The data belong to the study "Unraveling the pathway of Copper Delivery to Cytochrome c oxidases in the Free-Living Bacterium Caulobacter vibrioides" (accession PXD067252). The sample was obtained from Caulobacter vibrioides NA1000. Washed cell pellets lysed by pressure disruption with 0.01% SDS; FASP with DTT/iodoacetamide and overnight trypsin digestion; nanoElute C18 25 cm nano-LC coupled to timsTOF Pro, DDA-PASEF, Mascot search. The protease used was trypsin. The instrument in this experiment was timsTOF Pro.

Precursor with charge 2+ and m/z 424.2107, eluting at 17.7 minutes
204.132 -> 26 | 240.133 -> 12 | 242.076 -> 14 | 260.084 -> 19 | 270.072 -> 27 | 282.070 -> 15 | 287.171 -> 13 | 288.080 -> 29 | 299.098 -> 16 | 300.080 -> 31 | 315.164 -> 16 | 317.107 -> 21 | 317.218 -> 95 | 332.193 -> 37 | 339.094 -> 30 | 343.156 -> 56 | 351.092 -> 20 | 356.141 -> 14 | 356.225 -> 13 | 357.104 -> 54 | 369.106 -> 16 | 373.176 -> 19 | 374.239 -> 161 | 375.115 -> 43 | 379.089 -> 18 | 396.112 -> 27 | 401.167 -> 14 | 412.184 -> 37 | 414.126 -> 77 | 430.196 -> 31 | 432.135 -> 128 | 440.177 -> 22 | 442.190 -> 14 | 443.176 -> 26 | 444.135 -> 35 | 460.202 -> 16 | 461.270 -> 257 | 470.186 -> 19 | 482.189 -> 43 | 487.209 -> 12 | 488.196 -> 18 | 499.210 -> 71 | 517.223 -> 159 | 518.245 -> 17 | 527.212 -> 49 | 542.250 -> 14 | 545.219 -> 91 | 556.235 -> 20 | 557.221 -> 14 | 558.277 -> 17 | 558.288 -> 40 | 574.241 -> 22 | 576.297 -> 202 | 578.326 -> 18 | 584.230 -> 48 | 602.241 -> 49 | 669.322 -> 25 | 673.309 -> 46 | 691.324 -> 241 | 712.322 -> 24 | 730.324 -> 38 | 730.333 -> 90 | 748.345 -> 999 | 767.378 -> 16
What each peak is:
mz,ion
204.13,y(2)
317.22,y(3)
374.24,y(4)
461.27,y(5)
576.30,y(6)
691.32,y(7)
748.35,y(8)
558.29,y(6)-18
673.31,y(7)-18
730.33,y(8)-18
288.08,GDD internal
315.16,SGLG internal
375.12,GDDS internal
First choice: VGDDSGLGK
P(correct): 0.99
Runners-up: none
Explained intensity: 58%
Backbone bonds with an ion: 7 of 8
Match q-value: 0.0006
Source protein: Nonspecific lipid-transfer protein (CCNA_02337, A0A0H3CBU0)
Species: Caulobacter vibrioides
Measured neutral mass: 846.407 Da